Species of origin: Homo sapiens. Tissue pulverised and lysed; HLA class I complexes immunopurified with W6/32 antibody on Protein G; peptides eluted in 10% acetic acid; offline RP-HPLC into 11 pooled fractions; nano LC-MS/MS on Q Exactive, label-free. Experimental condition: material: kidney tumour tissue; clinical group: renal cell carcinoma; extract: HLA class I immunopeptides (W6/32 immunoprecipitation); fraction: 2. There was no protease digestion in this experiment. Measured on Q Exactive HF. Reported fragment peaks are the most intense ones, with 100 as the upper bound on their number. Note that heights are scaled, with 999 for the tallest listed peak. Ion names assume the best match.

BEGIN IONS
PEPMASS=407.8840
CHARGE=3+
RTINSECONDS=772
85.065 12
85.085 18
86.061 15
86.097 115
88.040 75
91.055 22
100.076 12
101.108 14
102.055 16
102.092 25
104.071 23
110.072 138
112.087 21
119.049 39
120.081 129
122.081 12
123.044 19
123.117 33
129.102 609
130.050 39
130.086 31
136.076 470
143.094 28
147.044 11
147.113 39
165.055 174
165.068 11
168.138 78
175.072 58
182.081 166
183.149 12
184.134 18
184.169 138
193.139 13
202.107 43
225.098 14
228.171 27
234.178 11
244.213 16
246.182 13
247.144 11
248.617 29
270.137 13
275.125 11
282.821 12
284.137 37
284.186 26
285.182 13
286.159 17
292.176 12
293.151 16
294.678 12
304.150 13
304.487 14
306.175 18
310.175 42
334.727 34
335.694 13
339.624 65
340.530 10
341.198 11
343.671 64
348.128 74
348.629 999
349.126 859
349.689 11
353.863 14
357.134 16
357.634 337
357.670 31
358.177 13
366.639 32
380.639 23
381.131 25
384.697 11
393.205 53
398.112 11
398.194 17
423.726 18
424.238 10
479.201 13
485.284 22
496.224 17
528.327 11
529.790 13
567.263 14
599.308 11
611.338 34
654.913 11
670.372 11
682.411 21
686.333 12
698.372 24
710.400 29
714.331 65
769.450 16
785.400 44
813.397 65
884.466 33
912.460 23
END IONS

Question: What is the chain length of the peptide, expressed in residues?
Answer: 10 residues in total.

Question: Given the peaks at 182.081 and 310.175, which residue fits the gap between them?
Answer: Peak-to-peak difference 128.094; matches lysine (K), residue mass 128.095.

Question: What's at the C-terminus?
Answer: Tyrosine [Y].

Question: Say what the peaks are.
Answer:
| m/z | ion |
|---|---|
| 182.081 | y1 |
| 310.175 | y2 |
| 340.530 | y8 3+ |
| 496.224 | b4 |
| 248.617 | b4 2+ |
| 567.263 | b5 |
| 284.137 | b5 2+ |
| 714.331 | b6 |
| 357.670 | b6 2+ |
| 813.397 | b7 |
| 912.460 | b8 |
| 293.151 | y2-NH3 |
| 479.201 | b4-NH3 |
| 275.125 | b5-H2O 2+ |
| 398.194 | b7-H2O 2+ |
| 88.040 | a1 |
| 175.072 | a2 |
| 686.333 | a6 |
| 785.400 | a7 |
| 101.108 | imm K |
| 110.072 | imm H |
| 112.087 | imm R-NH3 |
| 120.081 | imm F |
| 136.076 | imm Y |

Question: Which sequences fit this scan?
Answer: DSHRAFVVKY (0.99)